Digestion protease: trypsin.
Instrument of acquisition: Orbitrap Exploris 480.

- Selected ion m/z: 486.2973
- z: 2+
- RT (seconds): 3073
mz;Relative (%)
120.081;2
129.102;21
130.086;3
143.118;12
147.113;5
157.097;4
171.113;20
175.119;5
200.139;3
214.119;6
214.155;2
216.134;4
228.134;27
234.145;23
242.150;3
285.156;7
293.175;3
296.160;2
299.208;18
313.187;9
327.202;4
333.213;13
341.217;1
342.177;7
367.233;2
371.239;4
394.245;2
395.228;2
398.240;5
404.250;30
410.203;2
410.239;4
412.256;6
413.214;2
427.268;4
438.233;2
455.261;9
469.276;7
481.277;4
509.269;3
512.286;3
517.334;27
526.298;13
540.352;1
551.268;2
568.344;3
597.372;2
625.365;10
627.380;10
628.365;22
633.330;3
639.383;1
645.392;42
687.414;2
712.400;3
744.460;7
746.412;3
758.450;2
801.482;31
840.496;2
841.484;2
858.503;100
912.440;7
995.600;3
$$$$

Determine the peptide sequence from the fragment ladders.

The neutral mass of the precursor (m/z 486.2973, 2+) is 970.580 Da.

Reading the y ions from the C-terminus, with water plus a proton (19.018) as the start:
y1 147.113: +128.095 = K
y2 234.145: +87.032 = S
y3 333.213: +99.068 = V
y4 404.250: +71.037 = A
y5 517.334: +113.084 = L/I
y6 645.392: +128.058 = Q
y7 744.460: +99.068 = V
y8 801.482: +57.022 = G
y9 858.503: +57.021 = G
Final y -> MH+: 113.08 = L/I

b series | from N-terminus | start H+ (1.007):
b2 171.113: +170.106 = a mass that would fit A + V, or G + L/I
b3 228.134: +57.021 = G
b4 327.202: +99.068 = V
b5 455.261: +128.059 = Q
b6 568.344: +113.083 = L/I
b7 639.383: +71.039 = A
From the last b ion to the whole peptide (MH+ - H2O): 314.19 = a mass that would fit K + W

The peptide comes out as LGGVQIAVSK, calculated mass 970.581 Da. Note that the steps do not separate L from I.

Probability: 99%
Assigned peaks: 147.113 -> y1 +K; 234.145 -> y2 +S; 333.213 -> y3 +V; 404.250 -> y4 +A; 517.334 -> y5 +I; 645.392 -> y6 +Q; 744.460 -> y7 +V; 801.482 -> y8 +G; 858.503 -> y9 +G; 171.113 -> b2 +LG; 228.134 -> b3 +G; 327.202 -> b4 +V; 455.261 -> b5 +Q; 568.344 -> b6 +I; 639.383 -> b7 +A; 129.102 -> y1-18; 130.086 -> y1-17; 216.134 -> y2-18; 627.380 -> y6-18; 628.365 -> y6-17; 840.496 -> y9-18; 841.484 -> y9-17; 438.233 -> b5-17; 143.118 -> a2; 200.139 -> a3; 299.208 -> a4; 427.268 -> a5; 540.352 -> a6; 157.097 -> internal GV; 214.119 -> internal GGV; 214.155 -> internal QI-28; 242.150 -> internal QI; 285.156 -> internal GVQ; 313.187 -> internal QIA; 341.217 -> internal VQI; 342.177 -> internal GGVQ; 398.240 -> internal GVQI; 412.256 -> internal VQIA